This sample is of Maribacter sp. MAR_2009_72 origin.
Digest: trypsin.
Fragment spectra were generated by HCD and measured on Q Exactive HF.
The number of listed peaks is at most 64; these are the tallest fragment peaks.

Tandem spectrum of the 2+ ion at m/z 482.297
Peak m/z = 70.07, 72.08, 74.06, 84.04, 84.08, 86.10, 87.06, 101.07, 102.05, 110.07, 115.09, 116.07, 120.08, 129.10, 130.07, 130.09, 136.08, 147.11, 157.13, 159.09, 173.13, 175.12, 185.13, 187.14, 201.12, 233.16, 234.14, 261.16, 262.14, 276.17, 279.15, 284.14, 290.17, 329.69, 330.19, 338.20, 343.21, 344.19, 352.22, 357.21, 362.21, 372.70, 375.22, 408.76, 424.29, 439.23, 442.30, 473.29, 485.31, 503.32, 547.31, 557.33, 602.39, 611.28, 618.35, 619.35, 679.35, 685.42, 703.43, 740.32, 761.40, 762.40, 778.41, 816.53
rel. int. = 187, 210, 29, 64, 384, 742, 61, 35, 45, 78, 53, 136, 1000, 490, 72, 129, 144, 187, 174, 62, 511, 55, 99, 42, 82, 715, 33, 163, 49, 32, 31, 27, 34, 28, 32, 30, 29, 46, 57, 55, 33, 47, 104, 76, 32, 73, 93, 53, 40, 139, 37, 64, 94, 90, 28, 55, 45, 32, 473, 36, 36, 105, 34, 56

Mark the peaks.
  147.11 y(1) +K
  262.14 y(2) +D
  375.22 y(3) +L
  503.32 y(4) +K
  602.39 y(5) +V
  703.43 y(6) +T
  352.22 y(6)(2+)
  816.53 y(7) +L
  408.76 y(7)(2+)
  261.16 b(2) +FL
  362.21 b(3) +T
  129.10 y(1)-H2O
  130.09 y(1)-NH3
  357.21 y(3)-H2O
  485.31 y(4)-H2O
  685.42 b(6)-NH3
  343.21 b(6)-NH3(2+)
  233.16 a(2)
  473.29 parent-H2O(2+)
  173.13 internal TV-CO
  201.12 internal TV
  442.30 internal LTVK
  72.08 imm. V
  74.06 imm. T
  84.08 imm. K-NH3
  86.10 imm. L/I
  120.08 imm. F

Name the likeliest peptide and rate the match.
* FLTVKLDK (99%)

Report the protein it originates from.
Small ribosomal subunit protein bS6 (rpsF, A0A1H4T8V9, Maribacter dokdonensis), residues 88 to 95 (other genes whose proteins hold it: 1).

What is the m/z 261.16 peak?
The identity of the m/z 261.16 peak is b(2): the first 2 residues (FL), charge 1+.